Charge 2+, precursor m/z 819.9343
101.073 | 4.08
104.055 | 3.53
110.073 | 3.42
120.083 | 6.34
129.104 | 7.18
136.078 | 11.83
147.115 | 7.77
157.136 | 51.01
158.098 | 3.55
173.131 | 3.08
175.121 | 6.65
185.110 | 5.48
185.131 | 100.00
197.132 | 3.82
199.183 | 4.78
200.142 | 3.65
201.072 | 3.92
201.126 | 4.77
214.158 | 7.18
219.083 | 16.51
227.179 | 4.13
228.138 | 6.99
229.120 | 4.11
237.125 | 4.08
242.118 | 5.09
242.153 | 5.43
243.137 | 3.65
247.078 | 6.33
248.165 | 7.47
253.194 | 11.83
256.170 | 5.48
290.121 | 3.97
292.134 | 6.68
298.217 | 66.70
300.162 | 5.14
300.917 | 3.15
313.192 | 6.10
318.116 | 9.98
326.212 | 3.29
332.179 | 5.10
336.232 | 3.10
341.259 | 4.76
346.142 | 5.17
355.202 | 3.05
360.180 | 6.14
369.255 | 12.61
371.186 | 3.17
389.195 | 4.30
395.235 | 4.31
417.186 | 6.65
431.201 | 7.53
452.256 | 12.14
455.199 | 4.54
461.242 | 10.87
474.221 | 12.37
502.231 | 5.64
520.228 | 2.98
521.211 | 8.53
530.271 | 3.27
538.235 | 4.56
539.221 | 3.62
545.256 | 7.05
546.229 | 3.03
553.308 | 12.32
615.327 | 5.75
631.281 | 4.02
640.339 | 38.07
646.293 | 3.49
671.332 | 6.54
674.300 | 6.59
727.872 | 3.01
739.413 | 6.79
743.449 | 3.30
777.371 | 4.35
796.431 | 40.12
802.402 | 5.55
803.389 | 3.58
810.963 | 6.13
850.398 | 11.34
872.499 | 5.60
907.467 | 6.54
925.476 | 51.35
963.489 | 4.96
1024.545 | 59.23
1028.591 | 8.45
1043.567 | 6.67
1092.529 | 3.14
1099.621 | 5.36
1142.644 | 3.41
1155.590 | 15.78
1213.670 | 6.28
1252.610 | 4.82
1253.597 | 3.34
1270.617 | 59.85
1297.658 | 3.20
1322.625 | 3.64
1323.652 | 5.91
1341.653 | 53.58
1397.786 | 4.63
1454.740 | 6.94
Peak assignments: {"y1": 147.115, "y2": 248.165, "y3": 395.235, "y4": 452.256, "y5": 553.308, "y6": 640.339, "y7": 739.413, "y8": 796.431, "y9": 925.476, "y10": 1024.545, "y11": 1155.590, "y12": 1270.617, "y13": 1341.653, "y13++": 671.332, "y14": 1454.740, "y14++": 727.872, "b2": 185.131, "b3": 298.217, "b4": 369.255, "b6": 615.327, "y1-H2O": 129.104, "y9-H2O": 907.467, "y12-H2O": 1252.610, "y12-NH3": 1253.597, "y13-H2O": 1323.652, "a2": 157.136, "a4": 341.259, "int(LI-CO)": 199.183, "int(VE-CO)": 201.126, "int(N(+0.98)M-CO)": 219.083, "int(LI)": 227.179, "int(VE)": 229.120, "int(N(+0.98)M)": 247.078, "int(IAN(+0.98))": 300.162, "int(AN(+0.98)M)": 318.116, "int(AN(+0.98)MV)": 417.186, "int(IAN(+0.98)M)": 431.201, "imm M": 104.055, "imm F": 120.083}
Top candidate: ALIAN(+0.98)MVEGVSTGFTK
Estimated probability: 99%
Lower-ranked matches: -
Precursor mass error: +12.6 ppm
Intensity explained: 69%
Bonds covered: 14 of 15
Source protein: Large ribosomal subunit protein uL6 (rplF, A0A1D2LJB4)
Measured neutral mass: 1637.854 Da

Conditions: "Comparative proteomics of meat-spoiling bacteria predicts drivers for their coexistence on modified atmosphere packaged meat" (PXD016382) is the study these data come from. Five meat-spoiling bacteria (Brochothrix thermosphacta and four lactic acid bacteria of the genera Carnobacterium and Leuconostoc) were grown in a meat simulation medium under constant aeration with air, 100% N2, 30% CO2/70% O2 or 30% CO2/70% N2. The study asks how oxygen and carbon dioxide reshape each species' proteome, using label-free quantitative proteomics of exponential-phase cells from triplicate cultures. Conditions of this sample: material: bacterial cells; medium: meat simulation medium; time: exponential growth phase. Proteolysis was carried out with trypsin. These are HCD spectra acquired on Q Exactive HF-X.